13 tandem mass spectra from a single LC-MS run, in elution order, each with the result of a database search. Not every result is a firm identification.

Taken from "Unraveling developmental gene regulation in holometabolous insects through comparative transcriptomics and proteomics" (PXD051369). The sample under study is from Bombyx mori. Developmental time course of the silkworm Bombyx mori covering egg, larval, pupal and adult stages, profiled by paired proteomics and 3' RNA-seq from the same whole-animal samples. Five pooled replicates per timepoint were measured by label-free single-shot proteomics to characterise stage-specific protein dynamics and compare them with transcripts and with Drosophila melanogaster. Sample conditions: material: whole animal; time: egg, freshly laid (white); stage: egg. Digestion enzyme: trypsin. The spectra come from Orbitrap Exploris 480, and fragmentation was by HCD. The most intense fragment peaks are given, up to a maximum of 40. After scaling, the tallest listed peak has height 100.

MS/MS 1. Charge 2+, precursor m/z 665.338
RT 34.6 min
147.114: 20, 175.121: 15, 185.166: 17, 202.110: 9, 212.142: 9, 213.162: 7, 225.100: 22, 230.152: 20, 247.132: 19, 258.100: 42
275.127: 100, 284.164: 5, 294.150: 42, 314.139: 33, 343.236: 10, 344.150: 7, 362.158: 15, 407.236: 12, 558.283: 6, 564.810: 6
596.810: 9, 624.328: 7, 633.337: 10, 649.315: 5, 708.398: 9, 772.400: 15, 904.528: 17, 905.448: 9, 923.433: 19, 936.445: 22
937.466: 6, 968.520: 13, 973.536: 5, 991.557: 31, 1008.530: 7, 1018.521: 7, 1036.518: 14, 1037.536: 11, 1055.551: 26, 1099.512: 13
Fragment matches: no assignments
Top hit: no peptide assigned

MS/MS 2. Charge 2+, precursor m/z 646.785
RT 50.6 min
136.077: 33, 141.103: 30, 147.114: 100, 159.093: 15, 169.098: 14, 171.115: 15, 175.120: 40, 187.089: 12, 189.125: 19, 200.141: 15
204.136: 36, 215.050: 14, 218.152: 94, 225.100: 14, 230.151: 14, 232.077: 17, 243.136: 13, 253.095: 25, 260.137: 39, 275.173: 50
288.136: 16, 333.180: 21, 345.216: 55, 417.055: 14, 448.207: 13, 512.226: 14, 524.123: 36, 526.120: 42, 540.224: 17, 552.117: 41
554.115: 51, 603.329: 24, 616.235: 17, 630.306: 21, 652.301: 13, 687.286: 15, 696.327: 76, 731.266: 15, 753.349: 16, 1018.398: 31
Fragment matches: no assignments
Top hit: unassigned

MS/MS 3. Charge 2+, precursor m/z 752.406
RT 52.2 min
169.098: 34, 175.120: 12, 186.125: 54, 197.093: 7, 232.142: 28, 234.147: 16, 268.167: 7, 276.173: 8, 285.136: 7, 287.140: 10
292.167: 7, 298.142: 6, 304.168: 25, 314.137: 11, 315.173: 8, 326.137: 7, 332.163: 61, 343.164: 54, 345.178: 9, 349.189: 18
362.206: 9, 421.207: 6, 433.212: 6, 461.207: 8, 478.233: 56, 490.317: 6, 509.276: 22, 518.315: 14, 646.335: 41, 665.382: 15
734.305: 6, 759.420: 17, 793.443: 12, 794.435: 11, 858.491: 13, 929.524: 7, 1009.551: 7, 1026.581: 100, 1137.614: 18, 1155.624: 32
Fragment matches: 234.15 (y2), 362.21 (y3), 509.28 (y4), 646.34 (y5), 759.42 (y6), 858.49 (y7), 929.52 (y8), 1026.58 (y9), 1155.62 (y10), 349.19 (b2), 478.23 (b3), 345.18 (y3-NH3), 1009.55 (y9-NH3), 1137.61 (y10-H2O), 332.16 (b2-NH3), 461.21 (b3-NH3), 169.10 (int. PA), 268.17 (int. PAV), 285.14 (int. HF), 298.14 (int. EPA), 518.32 (int. PAVIH), 665.38 (int. PAVIHF)
Top hit: YK[+57.0215]EPAVIHFQSK (0.45); else [+57.0215]-YKEPAVIHFQSK (0.30)
Localization is not certain.

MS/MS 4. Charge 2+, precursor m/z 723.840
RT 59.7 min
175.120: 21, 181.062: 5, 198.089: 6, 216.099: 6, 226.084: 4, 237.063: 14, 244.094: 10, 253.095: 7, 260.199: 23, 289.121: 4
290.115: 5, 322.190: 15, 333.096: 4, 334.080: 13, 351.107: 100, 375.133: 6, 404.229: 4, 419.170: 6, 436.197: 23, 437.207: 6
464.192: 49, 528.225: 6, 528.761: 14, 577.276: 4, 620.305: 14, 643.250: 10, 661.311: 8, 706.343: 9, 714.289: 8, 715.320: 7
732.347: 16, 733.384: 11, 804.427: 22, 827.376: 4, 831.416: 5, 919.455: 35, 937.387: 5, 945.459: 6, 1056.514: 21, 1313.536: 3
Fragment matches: 175.12 (y1), 404.23 (y3), 620.31 (y5), 733.38 (y6), 804.43 (y7), 919.46 (y8), 1056.51 (y9), 528.76 (y9++), 244.09 (b2), 528.23 (b4), 643.25 (b5), 714.29 (b6), 827.38 (b7), 226.08 (b2-H2O), 216.10 (a2), 715.32 (parent-NH3++)
Top hit: [+27.9949]-NTFHDAISETQR (0.65); else NT[+27.9949]FHDAISETQR (0.20)
Localization is not certain.

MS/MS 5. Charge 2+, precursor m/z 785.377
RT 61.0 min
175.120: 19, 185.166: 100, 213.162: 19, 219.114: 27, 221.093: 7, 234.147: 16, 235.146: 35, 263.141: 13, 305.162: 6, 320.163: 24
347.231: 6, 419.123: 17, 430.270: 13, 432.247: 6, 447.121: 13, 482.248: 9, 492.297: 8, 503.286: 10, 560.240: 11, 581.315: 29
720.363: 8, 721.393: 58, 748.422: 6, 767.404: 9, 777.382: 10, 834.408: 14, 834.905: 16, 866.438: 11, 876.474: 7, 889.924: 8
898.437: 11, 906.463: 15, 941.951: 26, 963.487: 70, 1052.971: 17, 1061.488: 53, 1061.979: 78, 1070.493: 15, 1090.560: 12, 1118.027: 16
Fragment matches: 234.15 (y2), 347.23 (y3), 866.44 (y7), 963.49 (y8), 482.25 (y8++), 263.14 (b2), 320.16 (b3), 235.15 (a2)
Top hit: VYGASEPPSYD[+57.0215]LSK (0.35)

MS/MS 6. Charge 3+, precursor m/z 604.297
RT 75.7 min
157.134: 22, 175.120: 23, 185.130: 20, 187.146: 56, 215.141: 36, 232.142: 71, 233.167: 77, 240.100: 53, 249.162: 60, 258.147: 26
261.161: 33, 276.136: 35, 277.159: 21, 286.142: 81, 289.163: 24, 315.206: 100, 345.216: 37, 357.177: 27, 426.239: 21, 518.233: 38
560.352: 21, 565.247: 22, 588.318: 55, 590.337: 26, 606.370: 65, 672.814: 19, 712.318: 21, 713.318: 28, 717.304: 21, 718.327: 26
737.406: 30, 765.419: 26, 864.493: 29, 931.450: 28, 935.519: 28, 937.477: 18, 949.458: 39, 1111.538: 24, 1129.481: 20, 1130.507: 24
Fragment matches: 175.12 (y1), 232.14 (y2), 518.23 (y5), 712.32 (y6), 286.14 (b3), 357.18 (b4), 258.15 (a3)
Top hit: DGLALTLSNDVH[+57.0215]GNDGR (0.40)

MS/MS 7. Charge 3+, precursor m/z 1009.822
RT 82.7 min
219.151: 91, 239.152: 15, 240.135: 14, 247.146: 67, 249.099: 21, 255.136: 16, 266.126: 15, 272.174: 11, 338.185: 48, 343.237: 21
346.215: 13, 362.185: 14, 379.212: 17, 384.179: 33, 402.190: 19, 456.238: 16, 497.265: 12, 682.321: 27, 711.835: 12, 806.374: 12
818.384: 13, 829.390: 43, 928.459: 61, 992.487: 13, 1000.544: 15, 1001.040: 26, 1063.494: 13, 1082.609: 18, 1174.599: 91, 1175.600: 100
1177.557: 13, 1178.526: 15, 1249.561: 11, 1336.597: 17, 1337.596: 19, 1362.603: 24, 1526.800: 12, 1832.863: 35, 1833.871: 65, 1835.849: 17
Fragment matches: 272.17 (y2), 818.38 (y7), 1362.60 (y12), 1177.56 (b21++), 456.24 (y3-H2O), 239.15 (b2-H2O), 240.14 (b2-NH3), 711.84 (b12-NH3++)
Top hit: QKAEVYSHVHMELISVDQDSGAEW[+15.9949]PR (0.35)

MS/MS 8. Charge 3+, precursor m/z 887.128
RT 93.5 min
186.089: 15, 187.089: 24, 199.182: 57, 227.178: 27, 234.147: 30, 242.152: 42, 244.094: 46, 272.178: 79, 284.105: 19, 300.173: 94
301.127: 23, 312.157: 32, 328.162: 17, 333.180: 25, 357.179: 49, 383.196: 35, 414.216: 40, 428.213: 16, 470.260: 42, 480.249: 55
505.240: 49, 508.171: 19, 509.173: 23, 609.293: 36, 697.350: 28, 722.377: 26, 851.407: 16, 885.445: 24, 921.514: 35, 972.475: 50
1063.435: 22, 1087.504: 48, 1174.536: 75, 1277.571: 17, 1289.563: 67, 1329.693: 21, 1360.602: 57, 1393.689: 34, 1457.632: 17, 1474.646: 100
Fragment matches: 234.15 (y2), 921.51 (y8), 1393.69 (y12), 697.35 (y12++), 227.18 (b2), 470.26 (b4), 199.18 (a2), 1329.69 (parent++)
Top hit: ILQDIAQQLQNPNNM[+15.9949]PKSDFLSK via the M+1 peak (0.50)

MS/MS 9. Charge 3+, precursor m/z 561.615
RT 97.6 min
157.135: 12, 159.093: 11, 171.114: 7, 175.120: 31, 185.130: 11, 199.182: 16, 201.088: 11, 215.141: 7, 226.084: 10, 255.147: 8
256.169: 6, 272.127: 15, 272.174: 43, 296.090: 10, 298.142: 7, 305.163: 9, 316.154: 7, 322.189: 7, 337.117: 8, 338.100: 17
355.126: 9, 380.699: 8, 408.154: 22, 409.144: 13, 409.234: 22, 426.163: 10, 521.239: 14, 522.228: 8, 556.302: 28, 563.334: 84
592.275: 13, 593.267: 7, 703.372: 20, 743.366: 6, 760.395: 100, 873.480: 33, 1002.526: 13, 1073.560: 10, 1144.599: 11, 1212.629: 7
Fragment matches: 175.12 (y1), 272.17 (y2), 409.23 (y3), 556.30 (y4), 703.37 (y5), 760.40 (y6), 380.70 (y6++), 873.48 (y7), 1002.53 (y8), 1073.56 (y9), 1144.60 (y10), 226.08 (b2), 355.13 (b3), 426.16 (b4), 255.15 (y2-NH3), 743.37 (y6-NH3), 337.12 (b3-H2O), 338.10 (b3-NH3), 408.15 (b4-H2O), 521.24 (b5-H2O), 522.23 (b5-NH3), 592.28 (b6-H2O), 157.14 (int. AI-CO), 171.11 (int. IG), 185.13 (int. AI), 201.09 (int. EA), 256.17 (int. AIA), 272.13 (int. AAE)
Top hit: N[-17.0265]QEAIAAEIGFFHPR (0.40); else NQ[-17.0265]EAIAAEIGFFHPR (0.20); else QN[-17.0265]EAIAAEIGFFHPR (0.10)

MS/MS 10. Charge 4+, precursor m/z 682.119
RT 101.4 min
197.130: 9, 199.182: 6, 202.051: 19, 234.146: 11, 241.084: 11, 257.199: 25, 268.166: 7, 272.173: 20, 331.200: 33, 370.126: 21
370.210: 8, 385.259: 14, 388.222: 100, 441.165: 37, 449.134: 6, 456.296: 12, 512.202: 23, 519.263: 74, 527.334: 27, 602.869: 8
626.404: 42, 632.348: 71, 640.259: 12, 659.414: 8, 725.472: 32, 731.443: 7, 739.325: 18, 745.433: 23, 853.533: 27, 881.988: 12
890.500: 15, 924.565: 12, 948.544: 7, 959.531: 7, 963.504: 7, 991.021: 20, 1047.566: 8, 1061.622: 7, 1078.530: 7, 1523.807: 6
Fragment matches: 234.15 (y2), 331.20 (y3), 388.22 (y4), 519.26 (y5), 632.35 (y6), 745.43 (y7), 963.50 (y8), 1078.53 (y9), 257.20 (b2), 602.87 (b11++), 659.41 (b12++), 731.44 (b14++), 881.99 (b17++), 991.02 (b18++), 1047.57 (b19++), 370.21 (y4-H2O), 197.13 (int. PV), 268.17 (int. PVA), 449.13 (int. DDW[+31.9898])
Top hit: KKPVALLM[+15.9949]HGLLGSADDW[+31.9898]LLMGPSK (0.75); else KKPVALLMH[+15.9949]GLLGSADDW[+31.9898]LLMGPSK (0.10); else KKP[+15.9949]VALLMHGLLGSADDW[+31.9898]LLMGPSK (0.05)
Localization is not certain.

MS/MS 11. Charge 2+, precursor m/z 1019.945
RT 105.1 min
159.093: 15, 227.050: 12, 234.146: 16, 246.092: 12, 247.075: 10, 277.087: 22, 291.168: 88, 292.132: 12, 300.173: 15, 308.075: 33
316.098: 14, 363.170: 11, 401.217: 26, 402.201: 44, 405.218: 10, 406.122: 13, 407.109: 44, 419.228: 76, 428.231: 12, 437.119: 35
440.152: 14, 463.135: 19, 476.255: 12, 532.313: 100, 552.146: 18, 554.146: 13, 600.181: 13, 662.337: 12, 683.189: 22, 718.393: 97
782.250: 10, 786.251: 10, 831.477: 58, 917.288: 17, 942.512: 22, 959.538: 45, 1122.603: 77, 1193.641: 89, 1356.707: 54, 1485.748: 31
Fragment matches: 234.15 (y2), 291.17 (y3), 419.23 (y4), 532.31 (y5), 718.39 (y6), 831.48 (y7), 959.54 (y8), 1122.60 (y9), 1193.64 (y10), 1356.71 (y11), 1485.75 (y12), 247.08 (b2), 407.11 (b3), 554.15 (b4), 683.19 (b5), 917.29 (b7), 401.22 (y4-H2O), 402.20 (y4-NH3), 942.51 (y8-NH3), 782.25 (b6-CH4SO), 277.09 (int. M[+15.9949]E), 292.13 (int. YQ), 300.17 (int. LW), 308.08 (int. C[+57.0215]M[+15.9949]), 363.17 (int. AYQ), 405.22 (int. YQL), 428.23 (int. QLW), 437.12 (int. C[+57.0215]M[+15.9949]E), 440.15 (int. M[+15.9949]EY), 476.26 (int. AYQL), 552.15 (int. N[+0.9840]C[+57.0215]M[+15.9949]E), 600.18 (int. C[+57.0215]M[+15.9949]EY), 159.09 (imm(W))
Top hit: MN[+0.9840]C[+57.0215]M[+15.9949]EYAYQLWLQGSK (0.98)
Chemical formula: C89H131N21O28S3

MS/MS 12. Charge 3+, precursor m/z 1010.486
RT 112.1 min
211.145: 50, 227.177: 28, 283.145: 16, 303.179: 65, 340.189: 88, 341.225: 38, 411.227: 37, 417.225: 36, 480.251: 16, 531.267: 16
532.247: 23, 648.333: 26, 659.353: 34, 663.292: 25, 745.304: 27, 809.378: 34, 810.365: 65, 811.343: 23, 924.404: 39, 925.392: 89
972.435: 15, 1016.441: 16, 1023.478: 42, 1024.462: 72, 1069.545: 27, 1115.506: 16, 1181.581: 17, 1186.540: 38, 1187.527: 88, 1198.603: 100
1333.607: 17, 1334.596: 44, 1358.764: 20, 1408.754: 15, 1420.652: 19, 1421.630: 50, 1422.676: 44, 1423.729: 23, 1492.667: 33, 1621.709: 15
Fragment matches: 303.18 (y2), 417.23 (y3), 532.25 (y4), 663.29 (y5), 810.37 (y6), 925.39 (y7), 1024.46 (y8), 1187.53 (y9), 1334.60 (y10), 1421.63 (y11), 1492.67 (y12), 1621.71 (y13), 227.18 (b2), 341.23 (b3), 1198.60 (b10), 648.33 (b11++), 1408.75 (b12), 972.44 (y16-NH3++), 1181.58 (b10-NH3), 211.15 (int. PL), 340.19 (int. EPL), 411.23 (int. PLEA)
Top hit: LLNIKNDEEEPLEASFYVDFMN[+0.9840]NQR (0.60); else LLNIKNDEEEPLEASFYVDFMNN[+0.9840]QR (0.40)
Localization is not certain.

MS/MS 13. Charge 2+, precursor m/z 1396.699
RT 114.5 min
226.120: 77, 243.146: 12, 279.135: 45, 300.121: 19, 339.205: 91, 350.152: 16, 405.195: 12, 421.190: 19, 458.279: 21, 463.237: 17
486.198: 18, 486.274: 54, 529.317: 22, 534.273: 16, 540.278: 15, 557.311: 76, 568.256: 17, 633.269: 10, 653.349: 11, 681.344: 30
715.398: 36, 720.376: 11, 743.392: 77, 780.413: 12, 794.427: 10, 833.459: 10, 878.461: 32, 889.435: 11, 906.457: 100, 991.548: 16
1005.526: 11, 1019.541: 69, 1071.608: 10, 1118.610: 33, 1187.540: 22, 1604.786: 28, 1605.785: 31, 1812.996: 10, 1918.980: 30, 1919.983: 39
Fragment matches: 1071.61 (y8), 1918.98 (y15), 300.12 (b2), 486.20 (b3), 633.27 (b4), 1919.98 (y15 isotope)
Top hit: [+42.0106]-EQWFLQPTKYENDVLFFIYNR (0.30)